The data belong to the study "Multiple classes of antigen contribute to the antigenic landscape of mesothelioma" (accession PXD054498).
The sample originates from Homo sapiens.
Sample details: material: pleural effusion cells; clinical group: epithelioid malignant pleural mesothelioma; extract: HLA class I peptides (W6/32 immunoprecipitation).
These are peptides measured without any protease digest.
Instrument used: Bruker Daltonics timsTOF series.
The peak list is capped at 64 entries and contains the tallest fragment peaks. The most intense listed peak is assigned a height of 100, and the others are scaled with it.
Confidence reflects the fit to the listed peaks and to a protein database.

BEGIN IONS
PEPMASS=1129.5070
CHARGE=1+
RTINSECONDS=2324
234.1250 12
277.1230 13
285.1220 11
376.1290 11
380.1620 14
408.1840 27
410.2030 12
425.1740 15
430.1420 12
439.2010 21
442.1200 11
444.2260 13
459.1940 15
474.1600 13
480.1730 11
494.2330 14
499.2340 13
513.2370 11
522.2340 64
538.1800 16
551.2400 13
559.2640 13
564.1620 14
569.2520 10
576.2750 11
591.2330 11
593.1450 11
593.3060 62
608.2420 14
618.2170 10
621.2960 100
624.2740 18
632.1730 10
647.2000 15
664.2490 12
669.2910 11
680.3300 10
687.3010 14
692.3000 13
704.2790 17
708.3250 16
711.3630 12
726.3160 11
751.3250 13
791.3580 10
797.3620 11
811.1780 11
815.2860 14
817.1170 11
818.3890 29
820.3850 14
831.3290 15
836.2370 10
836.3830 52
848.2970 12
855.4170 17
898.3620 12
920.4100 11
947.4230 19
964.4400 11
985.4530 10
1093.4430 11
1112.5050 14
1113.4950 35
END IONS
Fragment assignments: b5 (621.2960), b4 (522.2340), a5 (593.3060), b7 (836.3830), b3 (408.1840), b8-NH3 (947.4230), b6 (708.3250), internal YFN (425.1740), a4 (494.2330), b8 (964.4400), a6 (680.3300)
Top hit: PYFNVSQQF
Match confidence: good, 90%
Mods: none | Elemental formula: C54H72N12O15 | Monoisotopic mass: 1128.5240 Da | Error: -21.5 ppm | Matched intensity: 36% | Organism: Homo sapiens